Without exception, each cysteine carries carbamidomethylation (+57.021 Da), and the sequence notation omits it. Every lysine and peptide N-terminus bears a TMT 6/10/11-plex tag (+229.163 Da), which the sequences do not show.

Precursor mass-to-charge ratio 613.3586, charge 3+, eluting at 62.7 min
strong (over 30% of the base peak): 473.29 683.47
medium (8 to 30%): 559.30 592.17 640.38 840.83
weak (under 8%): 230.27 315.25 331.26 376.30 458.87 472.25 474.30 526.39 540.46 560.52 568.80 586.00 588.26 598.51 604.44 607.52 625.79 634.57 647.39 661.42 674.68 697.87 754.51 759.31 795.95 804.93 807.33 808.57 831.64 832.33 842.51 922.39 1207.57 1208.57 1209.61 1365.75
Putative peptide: TLDKYGNDPK
How sure: very high, 99%
Modified residues: only the fixed ones; Elemental formula: C74[13C]12H139N16[15N]3O24; Monoisotopic mass: 1837.0554 Da; Precursor error: -0.8 ppm; Intensity explained: 70%; Bonds covered: 8 of 9; Protein: Peptidyl-prolyl cis-trans isomerase (PAPYR_2271, A0ABQ8US09); Organism: Paratrimastix pyriformis; Observed mass: 1837.054 Da; Order not fixed by the main ion series: L2-D3
Fragment matches:
m/z 376.30: y1
m/z 473.29: y2
m/z 474.30: y2 13C
m/z 540.46: b5(2+)
m/z 559.30: b3
m/z 568.80: b6(2+)
m/z 607.52: precursor-H2O(3+)
m/z 625.79: b7(2+)
m/z 640.38: y7(2+)
m/z 683.47: b8(2+)
m/z 754.51: y9(2+)
m/z 759.31: y5
m/z 922.39: y6
m/z 1365.75: b8

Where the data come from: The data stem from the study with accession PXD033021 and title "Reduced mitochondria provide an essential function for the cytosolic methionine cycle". Species: Paratrimastix pyriformis. Recorded for this sample: material: cells; tmt channels: differential centrifugation subcellular fractions (LOPIT). Protease used: trypsin. MS2 spectra: CID, acquired on Orbitrap Fusion. The fragment scans are low resolution (about ±0.5 m/z).